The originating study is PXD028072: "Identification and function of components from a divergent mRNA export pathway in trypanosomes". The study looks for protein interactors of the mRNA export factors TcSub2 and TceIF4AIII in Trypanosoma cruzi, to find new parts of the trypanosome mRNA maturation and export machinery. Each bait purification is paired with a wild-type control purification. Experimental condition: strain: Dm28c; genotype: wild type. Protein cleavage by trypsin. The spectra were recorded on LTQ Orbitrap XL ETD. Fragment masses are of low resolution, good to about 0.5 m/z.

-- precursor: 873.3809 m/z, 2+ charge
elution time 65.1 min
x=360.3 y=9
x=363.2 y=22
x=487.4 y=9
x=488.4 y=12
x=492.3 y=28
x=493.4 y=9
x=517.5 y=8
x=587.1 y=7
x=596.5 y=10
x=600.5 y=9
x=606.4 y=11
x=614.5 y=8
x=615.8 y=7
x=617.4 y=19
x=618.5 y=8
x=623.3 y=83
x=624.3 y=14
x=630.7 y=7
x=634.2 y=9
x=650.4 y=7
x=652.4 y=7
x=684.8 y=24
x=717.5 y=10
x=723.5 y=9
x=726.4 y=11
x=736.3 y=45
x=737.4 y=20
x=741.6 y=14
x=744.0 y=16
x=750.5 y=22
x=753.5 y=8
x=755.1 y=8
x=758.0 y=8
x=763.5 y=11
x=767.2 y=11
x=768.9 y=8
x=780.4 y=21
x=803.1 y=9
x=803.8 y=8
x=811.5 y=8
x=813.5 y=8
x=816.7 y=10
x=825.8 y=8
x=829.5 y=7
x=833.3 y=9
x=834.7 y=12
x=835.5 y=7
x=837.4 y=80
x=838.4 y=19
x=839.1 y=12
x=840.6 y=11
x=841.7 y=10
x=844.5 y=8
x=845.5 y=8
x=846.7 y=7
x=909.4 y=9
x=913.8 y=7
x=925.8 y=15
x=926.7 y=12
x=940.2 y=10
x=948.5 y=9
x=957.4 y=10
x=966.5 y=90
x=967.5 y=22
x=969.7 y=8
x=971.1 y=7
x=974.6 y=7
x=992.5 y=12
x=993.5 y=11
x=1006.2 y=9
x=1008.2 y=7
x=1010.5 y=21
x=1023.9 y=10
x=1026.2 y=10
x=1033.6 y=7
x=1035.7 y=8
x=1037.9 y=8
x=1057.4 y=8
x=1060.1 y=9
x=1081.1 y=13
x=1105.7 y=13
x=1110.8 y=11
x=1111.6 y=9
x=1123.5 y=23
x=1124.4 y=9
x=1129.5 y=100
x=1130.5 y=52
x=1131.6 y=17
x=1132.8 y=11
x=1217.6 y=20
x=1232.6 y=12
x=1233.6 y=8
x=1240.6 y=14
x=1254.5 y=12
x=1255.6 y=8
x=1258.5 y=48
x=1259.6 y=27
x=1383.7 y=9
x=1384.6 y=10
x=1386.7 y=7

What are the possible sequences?
1. MDLQEYETLMEGMR: 99%

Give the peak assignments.
- 363.2: y3+
- 492.3: y4+
- 623.3: y5+
- 736.3: y6+
- 837.4: y7+
- 966.5: y8+
- 1129.5: y9+
- 1258.5: y10+
- 1386.7: y11+
- 750.5: y12++
- 360.3: b3+
- 488.4: b4+
- 617.4: b5+
- 780.4: b6+
- 909.4: b7+
- 1010.5: b8+
- 1123.5: b9+
- 1254.5: b10+
- 1383.7: b11+
- 948.5: y8-H2O+
- 1240.6: y10-H2O+
- 992.5: b8-H2O+
- 493.4: y4+ isotope
- 618.5: b5+ isotope
- 624.3: y5+ isotope
- 737.4: y6+ isotope
- 838.4: y7+ isotope
- 967.5: y8+ isotope
- 1124.4: b9+ isotope
- 1130.5: y9+ isotope
- 1255.6: b10+ isotope
- 1259.6: y10+ isotope
- 1384.6: b11+ isotope

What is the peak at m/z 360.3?
m/z 360.3 is labelled b3+, which refers to the first 3 residues (MDL), charge 1+.

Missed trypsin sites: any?
No missed cleavages.

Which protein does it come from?
pyridoxal kinase (TCDM_01468, V5BPL8), residues 57 to 70.